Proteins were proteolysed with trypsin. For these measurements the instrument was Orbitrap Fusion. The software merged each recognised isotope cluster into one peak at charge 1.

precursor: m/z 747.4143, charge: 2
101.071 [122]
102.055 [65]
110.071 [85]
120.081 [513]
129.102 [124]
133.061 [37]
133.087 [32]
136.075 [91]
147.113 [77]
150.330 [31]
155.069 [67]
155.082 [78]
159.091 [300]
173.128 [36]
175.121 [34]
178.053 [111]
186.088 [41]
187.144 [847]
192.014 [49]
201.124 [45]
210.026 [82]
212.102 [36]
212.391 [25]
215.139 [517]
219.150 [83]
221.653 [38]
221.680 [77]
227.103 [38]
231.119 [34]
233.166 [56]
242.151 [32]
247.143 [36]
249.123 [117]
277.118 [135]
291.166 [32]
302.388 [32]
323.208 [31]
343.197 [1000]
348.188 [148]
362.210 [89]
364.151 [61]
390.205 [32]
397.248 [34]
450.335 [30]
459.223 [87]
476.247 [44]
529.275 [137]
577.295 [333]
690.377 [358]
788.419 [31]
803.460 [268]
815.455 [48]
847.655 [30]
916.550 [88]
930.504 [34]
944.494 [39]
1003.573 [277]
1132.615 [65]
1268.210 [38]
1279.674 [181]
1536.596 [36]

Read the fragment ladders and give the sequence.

For the precursor at m/z 747.4143 in charge state 2+, the neutral mass is 1492.814 Da.

y series | from C-terminus | start H2O + H+ (19.018):
y1 147.113: +128.095 = K
y3 291.166: +144.053 = a gap that may be G + S (this step gives no order)
y4 348.188: +57.022 = G
y5 476.247: +128.059 = Q
y6 577.295: +101.048 = T
y7 690.377: +113.082 = L/I
y8 803.460: +113.083 = L/I
y9 916.550: +113.090 = L/I
y10 1003.573: +87.023 = S
y11 1132.615: +129.042 = E
y12 1279.674: +147.059 = F
From the end of the y ladder to the whole peptide (MH+): 214.15 = a gap that may be L/I + T (this step gives no order)

Here is the b series, read from the N-terminus and starting from a proton (1.007):
b2 215.139: +214.132 = a gap that may be L/I + T (this step gives no order)
b3 362.210: +147.071 = F

Putting the steps together: [gap 214.132]FESLLLTQG[gap 144.053]K. This is not a full sequence. Read L as L or I.

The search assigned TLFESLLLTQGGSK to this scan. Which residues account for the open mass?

TL accounts for the 214.132 gap (calc. 214.132).
GS accounts for the 144.053 gap (calc. 144.053).
Its calculated mass is 1492.814 Da, and the precursor gives 1492.814.

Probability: 99%
Interpreted peaks:
147.113	y1
291.166	y3
348.188	y4
476.247	y5
577.295	y6
690.377	y7
803.460	y8
916.550	y9
1003.573	y10
1132.615	y11
1279.674	y12
215.139	b2
362.210	b3
129.102	y1-H2O
459.223	y5-NH3
187.144	a2
173.128	SL-CO internal
186.088	QG internal
201.124	SL internal
249.123	FE-CO internal
277.118	FE internal
343.197	LTQ internal
364.151	FES internal
390.205	LFE internal
101.071	imm(Q)
102.055	imm(E)
120.081	imm(F)